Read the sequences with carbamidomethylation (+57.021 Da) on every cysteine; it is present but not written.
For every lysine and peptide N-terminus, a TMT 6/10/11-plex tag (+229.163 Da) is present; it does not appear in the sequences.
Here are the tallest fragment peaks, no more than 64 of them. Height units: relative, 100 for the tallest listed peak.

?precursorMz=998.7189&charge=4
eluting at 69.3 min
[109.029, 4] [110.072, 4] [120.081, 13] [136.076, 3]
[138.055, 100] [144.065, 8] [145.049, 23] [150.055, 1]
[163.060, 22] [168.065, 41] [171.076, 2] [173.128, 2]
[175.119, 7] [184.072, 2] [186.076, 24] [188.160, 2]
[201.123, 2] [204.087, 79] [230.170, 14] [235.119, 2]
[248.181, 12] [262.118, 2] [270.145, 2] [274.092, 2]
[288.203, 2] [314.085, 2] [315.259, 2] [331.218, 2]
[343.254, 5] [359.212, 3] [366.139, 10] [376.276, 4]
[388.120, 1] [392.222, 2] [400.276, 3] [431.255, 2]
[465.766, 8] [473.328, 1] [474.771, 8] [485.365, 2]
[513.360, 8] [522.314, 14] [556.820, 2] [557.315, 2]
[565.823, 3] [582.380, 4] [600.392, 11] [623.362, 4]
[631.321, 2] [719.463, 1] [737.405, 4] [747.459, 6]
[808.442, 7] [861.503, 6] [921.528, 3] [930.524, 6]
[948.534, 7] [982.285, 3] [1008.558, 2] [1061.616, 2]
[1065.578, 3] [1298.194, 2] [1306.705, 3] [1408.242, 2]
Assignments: 110.072 imm. H | 120.081 imm. F | 138.055 HexNAc fragment oxonium | 144.065 HexNAc fragment oxonium | 168.065 HexNAc-2H2O oxonium | 173.128 int LS-CO | 175.119 y1+ | 186.076 HexNAc-H2O oxonium | 201.123 int LS | 204.087 HexNAc oxonium | 230.170 intact tag | 235.119 int PH | 262.118 int FN | 288.203 y2+ | 315.259 a1+ | 343.254 b1+ | 366.139 HexHexNAc oxonium | 400.276 b2+ | 485.365 a3+ | 513.360 b3+ | 522.314 y4+ | 582.380 b4-H2O+ | 600.392 b4+ | 623.362 y5+ | 719.463 a5+ | 737.405 y6+ | 747.459 b5+ | 808.442 y7+ | 861.503 b6+ | 921.528 y8+ | 930.524 b7-H2O+ | 948.534 b7+ | 1008.558 y9+ | 1061.616 b8+ | 1065.578 y10+ | 1306.705 Y0++ | 1408.242 Y1++
Best candidate: LGLSFNSISAVDN(+1378.48)GSLANTPHLR picked at isotope +1 (good)
Modifications: an N-glycan of composition HexNAc2Hex6 on N13 | Elemental formula: C163[13C]4H273N34[15N]O76 | Monoisotopic mass: 3989.8678 Da | Bonds covered: 17 of 22 | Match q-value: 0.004 | Source protein: Decorin (DCN, P07585) | Protein's organism: Homo sapiens

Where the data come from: Taxonomy: Homo sapiens. Conditions of this sample: run type: fraction series; material: corneal stroma tissue (surgical lenticule); clinical group: myopia; tmt channels: low myopia (3 pools) and high myopia (3 pools); fraction: fraction 14. Proteins were subjected to digestion with trypsin. Instrument used: Q Exactive. Fragmentation used: HCD.